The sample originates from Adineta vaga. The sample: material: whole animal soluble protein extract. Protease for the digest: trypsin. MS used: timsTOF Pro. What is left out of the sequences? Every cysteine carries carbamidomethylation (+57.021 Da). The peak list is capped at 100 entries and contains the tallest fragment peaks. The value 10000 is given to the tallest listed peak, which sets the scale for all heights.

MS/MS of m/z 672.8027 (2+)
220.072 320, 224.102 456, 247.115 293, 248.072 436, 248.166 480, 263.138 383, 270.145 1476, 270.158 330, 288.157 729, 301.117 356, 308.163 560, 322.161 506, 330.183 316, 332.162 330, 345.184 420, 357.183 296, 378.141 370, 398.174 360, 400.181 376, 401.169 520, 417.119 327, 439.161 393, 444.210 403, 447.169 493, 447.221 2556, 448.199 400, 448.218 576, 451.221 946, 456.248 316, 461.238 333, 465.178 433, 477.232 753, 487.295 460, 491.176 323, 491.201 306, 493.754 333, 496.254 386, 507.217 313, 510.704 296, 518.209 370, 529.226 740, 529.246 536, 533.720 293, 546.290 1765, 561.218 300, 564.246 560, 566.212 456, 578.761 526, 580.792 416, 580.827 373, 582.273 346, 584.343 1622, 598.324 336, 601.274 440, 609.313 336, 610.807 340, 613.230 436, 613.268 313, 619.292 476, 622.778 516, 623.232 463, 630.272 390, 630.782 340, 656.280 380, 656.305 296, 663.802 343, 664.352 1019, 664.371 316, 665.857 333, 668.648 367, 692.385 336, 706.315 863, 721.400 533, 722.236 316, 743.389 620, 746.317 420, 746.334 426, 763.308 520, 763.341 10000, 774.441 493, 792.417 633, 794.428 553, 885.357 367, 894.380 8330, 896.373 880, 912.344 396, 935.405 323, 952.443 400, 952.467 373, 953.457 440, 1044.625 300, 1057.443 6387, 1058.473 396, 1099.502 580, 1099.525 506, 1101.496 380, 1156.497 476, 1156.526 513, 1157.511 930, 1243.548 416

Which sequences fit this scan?
TSVYMGCVGQDK, very high, 99%

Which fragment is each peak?
VY internal (263.138), b3-18 (270.145), b3 (288.157), GQD internal (301.117), VGQD internal (400.181), y4 (447.221), b4 (451.221), y9^2+ (529.226), y5 (546.290), b5-18 (564.246), y10^2+ (578.761), y11-18^2+ (613.268), p-18^2+ (663.802), y6 (706.315), y7-17 (746.317), y7 (763.341), y8 (894.380), y9 (1057.443), y10 (1156.526), y11 (1243.548)

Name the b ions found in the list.
b3 and b4.

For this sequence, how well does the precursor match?
We calculate m/z 672.7998, so the error is +4.4 ppm.

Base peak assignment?
The peak at m/z 763.341 is the ion y7, which here means the last 7 residues (GCVGQDK), charge 1+.